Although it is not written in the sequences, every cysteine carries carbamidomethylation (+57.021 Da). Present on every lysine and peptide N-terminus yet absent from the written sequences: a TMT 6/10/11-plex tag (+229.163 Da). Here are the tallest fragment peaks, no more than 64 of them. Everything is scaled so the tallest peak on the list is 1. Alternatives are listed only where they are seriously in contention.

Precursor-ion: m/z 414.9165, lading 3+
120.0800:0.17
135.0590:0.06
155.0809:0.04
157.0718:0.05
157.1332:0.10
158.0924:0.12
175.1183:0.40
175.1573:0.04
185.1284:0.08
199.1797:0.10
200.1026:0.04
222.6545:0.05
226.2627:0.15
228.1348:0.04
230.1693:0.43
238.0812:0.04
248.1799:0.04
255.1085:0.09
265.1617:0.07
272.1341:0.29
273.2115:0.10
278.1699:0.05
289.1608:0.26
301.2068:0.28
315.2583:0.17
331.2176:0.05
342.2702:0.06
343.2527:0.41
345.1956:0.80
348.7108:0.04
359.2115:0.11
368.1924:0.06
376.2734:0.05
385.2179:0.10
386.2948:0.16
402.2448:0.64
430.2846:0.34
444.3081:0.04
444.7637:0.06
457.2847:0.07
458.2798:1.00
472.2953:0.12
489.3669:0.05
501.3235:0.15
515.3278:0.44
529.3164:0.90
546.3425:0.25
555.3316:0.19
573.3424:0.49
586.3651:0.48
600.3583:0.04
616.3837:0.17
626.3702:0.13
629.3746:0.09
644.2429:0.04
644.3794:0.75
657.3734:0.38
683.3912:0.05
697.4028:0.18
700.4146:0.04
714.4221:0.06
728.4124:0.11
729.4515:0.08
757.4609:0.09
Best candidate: DLAQALINR
Match confidence: 99%
Runners-up: none
Mods: only the fixed ones | Precursor error: -1.4 ppm | Explained intensity: 59% | Bond coverage: 8 of 8 | Species: Homo sapiens | Stretches of unproven order: none
Fragment ions:
157.1332 internal LA-CO
158.0924 y1-NH3+
175.1183 y1+
185.1284 internal LA
200.1026 internal AQ
228.1348 internal IN
230.1693 whole tag
272.1341 y2-NH3+
289.1608 y2+
345.1956 b1+
385.2179 y3-NH3+
402.2448 y3+
430.2846 a2+
458.2798 b2+
501.3235 a3+
515.3278 y4+
529.3164 b3+
586.3651 y5+
657.3734 b4+
697.4028 y6-NH3+
700.4146 a5+
714.4221 y6+
728.4124 b5+

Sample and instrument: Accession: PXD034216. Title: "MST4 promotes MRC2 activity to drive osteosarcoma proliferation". Derived from Homo sapiens. The protease here was trypsin. Instrument: Orbitrap Fusion; fragmentation: HCD.